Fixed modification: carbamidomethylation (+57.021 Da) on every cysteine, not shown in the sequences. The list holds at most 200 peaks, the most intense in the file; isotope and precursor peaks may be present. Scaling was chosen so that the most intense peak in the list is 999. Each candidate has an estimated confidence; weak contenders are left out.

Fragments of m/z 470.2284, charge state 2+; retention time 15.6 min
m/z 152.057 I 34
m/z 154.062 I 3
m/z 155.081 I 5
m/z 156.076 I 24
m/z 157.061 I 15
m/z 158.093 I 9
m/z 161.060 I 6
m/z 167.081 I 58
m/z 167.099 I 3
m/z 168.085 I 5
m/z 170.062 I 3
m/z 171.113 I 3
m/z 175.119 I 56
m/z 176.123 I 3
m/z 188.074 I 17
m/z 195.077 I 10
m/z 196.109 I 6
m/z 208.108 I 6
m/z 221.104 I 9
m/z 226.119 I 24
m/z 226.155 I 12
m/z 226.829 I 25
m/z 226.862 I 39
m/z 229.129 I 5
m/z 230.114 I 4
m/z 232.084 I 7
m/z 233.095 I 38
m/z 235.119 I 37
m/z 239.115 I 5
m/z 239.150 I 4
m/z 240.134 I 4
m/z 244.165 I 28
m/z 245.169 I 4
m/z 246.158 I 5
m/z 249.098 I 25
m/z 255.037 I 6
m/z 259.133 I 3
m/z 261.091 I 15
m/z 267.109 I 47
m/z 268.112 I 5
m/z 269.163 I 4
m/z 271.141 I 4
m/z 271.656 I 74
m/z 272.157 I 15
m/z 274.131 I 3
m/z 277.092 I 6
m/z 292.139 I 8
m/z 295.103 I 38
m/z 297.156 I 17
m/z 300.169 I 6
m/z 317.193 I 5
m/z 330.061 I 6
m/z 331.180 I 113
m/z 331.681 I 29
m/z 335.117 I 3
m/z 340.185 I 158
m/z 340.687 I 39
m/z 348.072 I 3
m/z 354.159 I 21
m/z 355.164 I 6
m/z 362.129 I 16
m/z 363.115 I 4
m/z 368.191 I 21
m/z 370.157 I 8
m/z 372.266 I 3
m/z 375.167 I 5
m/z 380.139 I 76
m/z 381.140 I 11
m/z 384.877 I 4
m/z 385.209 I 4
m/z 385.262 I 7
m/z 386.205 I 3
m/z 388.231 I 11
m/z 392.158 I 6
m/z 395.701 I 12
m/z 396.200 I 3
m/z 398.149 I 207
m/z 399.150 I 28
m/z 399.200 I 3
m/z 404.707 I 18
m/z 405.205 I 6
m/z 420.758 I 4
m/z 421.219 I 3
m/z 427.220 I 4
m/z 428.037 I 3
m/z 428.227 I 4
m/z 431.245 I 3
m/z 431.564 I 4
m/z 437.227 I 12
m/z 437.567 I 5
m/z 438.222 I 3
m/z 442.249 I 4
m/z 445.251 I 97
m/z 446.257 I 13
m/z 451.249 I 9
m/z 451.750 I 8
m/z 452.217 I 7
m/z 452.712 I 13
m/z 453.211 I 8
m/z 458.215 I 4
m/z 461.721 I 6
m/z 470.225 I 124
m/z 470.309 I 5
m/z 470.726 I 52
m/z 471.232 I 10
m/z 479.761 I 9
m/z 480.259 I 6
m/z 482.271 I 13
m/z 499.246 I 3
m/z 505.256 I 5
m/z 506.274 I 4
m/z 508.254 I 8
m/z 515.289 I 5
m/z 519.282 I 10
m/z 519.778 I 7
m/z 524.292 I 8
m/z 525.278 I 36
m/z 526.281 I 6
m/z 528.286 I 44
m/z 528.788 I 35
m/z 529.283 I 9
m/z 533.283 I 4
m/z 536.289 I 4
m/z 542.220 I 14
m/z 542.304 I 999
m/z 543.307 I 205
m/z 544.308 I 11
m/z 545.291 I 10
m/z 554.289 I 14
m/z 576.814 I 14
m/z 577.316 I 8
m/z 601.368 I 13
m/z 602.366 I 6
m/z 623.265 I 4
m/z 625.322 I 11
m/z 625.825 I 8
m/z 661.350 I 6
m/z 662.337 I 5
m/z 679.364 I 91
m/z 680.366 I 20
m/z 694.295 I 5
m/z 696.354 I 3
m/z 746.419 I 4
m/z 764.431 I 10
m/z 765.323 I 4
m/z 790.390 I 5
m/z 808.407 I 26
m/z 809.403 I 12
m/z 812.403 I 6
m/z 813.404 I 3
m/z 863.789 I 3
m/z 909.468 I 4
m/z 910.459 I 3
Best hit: MEHPGAAAR (prob. 0.99)
PTMs: none
Theoretical neutral mass: 938.4392 Da
Cleavages seen: 8 of 8
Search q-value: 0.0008
Source protein: Large ribosomal subunit protein uL10 (rplJ, P0A7J5)
Position in protein: 86-94
Organism: Escherichia coli
Observed mass: 938.442 Da
Specificity: one end was not made by the enzyme
Order not fixed by the main ion series: none
Interpreted peaks:
internal PG	155.081
y1-NH3	158.093
y1	175.119
y1 13C	176.123
internal PGA	226.119
y2-NH3	229.129
a2	233.095
internal HP	235.119
internal EH-CO	239.115
y2	246.158
internal EH-H2O	249.098
b2	261.091
internal EH	267.109
internal EH 13C	268.112
internal GAAA	271.141
y6++	271.656
y6++ 13C	272.157
internal HPG	292.139
internal PGAA	297.156
y3-NH3	300.169
y3	317.193
y7++	340.185
y7++ 13C	340.687
internal PGAAA	368.191
a3	370.157
b3-H2O	380.139
b3-H2O 13C	381.140
y4	388.231
y8-H2O++	395.701
y8-H2O++ 13C	396.200
b3	398.149
b3 13C	399.150
y8++	404.707
y8++ 13C	405.205
y5-NH3	428.227
y5	445.251
y5 13C	446.257
prec++	470.225
prec++ 13C	470.726
y6-NH3	525.278
y6-NH3 13C	526.281
y6	542.304
y6 13C	543.307
y6 13C2	544.308
b6	623.265
y7-NH3	662.337
y7	679.364
y7 13C	680.366
b7	694.295
y8-H2O	790.390
y8	808.407

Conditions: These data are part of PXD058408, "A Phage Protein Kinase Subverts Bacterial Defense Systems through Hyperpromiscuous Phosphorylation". Sample species: Escherichia coli. Experimental condition: material: cells. Digestion: trypsin. Fragmentation technique: HCD.